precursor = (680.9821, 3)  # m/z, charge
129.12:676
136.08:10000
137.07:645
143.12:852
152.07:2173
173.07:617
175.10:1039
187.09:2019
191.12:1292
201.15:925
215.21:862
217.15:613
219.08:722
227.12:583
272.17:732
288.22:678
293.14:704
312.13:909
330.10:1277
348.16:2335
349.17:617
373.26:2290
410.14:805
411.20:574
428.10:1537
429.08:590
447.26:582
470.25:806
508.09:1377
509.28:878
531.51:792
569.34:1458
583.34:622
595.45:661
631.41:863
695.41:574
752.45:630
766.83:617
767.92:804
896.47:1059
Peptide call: no confident match
Measured neutral mass: 2039.924 Da

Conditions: Sample: Mus musculus. Mass spectrometer: Orbitrap Fusion Lumos. Low-resolution MS/MS; allow 0.5 m/z on fragment masses.